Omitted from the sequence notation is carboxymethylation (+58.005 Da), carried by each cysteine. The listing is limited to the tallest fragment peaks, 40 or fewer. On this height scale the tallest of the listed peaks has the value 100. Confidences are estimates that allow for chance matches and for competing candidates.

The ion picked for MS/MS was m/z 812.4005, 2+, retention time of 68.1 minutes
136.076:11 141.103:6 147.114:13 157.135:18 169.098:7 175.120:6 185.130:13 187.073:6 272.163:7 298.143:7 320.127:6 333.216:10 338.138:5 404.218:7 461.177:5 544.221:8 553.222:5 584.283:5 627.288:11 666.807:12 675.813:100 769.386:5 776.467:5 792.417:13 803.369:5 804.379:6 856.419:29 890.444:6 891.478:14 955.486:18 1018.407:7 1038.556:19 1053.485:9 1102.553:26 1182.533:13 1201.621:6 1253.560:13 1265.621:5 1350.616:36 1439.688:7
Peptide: AISSYFVSTM[+15.9949]SSSIK, probability 99%
Chemical formula: C71H114N16O25S | Calculated monoisotopic mass: 1622.7862 Da | Intensity explained: 39% | Cleavages seen: 8 of 14 | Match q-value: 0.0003 | Residues whose order the peaks leave open: A1-I2, T9-I14
Ions assigned:
imm Y: 136.076
y1: 147.114
a2: 157.135
b2: 185.130
b3: 272.163
SSY-H2O internal: 320.127
SSY internal: 338.138
y7: 769.386
y8-CH4SO: 792.417
y8: 856.419
y9: 955.486
y10-CH4SO: 1038.556
y10: 1102.553
y11-CH4SO: 1201.621
y11: 1265.621
y13: 1439.688

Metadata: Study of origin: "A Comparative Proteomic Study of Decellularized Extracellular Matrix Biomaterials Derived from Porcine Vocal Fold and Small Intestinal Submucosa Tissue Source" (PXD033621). Species: Sus scrofa. The sample: material: small intestinal submucosa; treatment: decellularized (commercial). Cleavage enzyme: trypsin. The mass spectrometer was Orbitrap Fusion.